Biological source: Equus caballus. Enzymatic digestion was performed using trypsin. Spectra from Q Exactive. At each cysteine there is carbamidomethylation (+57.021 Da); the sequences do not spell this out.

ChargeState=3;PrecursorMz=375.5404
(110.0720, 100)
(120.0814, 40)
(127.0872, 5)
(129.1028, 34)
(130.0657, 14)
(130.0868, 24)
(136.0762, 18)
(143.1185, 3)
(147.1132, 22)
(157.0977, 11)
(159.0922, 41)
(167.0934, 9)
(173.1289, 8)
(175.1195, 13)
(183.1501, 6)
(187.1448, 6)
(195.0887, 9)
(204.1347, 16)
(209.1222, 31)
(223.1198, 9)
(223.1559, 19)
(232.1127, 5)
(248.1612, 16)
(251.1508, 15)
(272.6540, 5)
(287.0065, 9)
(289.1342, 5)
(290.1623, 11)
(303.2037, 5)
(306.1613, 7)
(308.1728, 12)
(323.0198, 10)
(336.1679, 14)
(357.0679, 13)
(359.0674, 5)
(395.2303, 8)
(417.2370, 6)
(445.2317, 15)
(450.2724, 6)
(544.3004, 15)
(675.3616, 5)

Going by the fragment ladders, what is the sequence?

The 3+ precursor ion, m/z 375.5404, has neutral mass 1123.599 Da.

Take water plus a proton (19.018) as the start and read the y series from the C-terminus:
y1 147.1132: +128.0954 = K
y2 248.1612: +101.0480 = T
y3 395.2303: +147.0691 = F
From the final y ion to the whole peptide (MH+): 729.38 = an unassigned stretch

Start at 1.007 (a proton) and follow the b series from the N-terminus:
b2 251.1508: +250.1435 = maybe H + L/I; order not shown
b3 308.1728: +57.0220 = G
b4 445.2317: +137.0589 = H
b5 544.3004: +99.0687 = V

The complement of y 395.2303 lies 186.08 from b 544.3004: W

Result: [gap 250.1435]GHVWFTK, incomplete where a mass is shown.

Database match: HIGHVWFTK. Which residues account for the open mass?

HI weighs 250.143, for the gap of 250.1435.
Peptide mass: 1123.593 Da (calculated).

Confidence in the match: secure
Identified fragments: 110.0720 imm(H), 120.0814 imm(F), 129.1028 y_1-H2O, 130.0868 y_1-NH3, 147.1132 y_1, 159.0922 imm(W), 167.0934 int. GH-CO, 195.0887 int. GH, 223.1198 b_4++, 223.1559 a_2, 248.1612 y_2, 251.1508 b_2, 272.6540 b_5++, 290.1623 b_3-H2O, 308.1728 b_3, 395.2303 y_3, 417.2370 a_4, 445.2317 b_4, 544.3004 b_5